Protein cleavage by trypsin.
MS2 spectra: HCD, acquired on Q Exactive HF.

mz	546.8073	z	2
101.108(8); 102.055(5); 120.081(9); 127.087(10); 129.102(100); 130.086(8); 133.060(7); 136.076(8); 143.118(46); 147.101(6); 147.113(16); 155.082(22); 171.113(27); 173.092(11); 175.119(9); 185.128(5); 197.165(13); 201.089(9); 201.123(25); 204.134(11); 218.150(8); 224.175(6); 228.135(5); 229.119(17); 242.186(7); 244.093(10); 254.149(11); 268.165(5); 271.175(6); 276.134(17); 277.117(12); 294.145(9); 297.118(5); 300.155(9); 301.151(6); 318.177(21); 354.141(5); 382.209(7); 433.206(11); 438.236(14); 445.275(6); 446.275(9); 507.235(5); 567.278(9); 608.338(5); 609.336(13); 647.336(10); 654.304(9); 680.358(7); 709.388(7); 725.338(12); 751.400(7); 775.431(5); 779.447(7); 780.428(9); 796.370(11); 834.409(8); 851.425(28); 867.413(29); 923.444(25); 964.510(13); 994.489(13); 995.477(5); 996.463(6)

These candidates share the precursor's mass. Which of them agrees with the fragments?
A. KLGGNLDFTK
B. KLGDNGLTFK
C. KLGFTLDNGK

It is C, KLGFTLDNGK. Matched b and y ions per candidate: 4 for A, 4 for B and 10 for C.

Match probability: 99%
Assigned peaks: 129.102 (y1-H2O), 851.425 (y8), 318.177 (y3), 147.113 (y1), 964.510 (y9), 433.206 (y4), 204.134 (y2), 647.336 (y6), 446.275 (b4), 120.081 (imm F), 130.086 (y1-NH3), 101.108 (a1), 242.186 (b2), 301.151 (y3-NH3), 224.175 (b2-H2O), 775.431 (b7)
Probably mixed in: VAGDALEGYAK (2+, m/z 547.28): 171.113 (b2), 218.150 (y2), 228.135 (b3), 438.236 (y4), 567.278 (y5), 680.358 (y6), 751.400 (y7), 923.444 (y9), 994.489 (y10)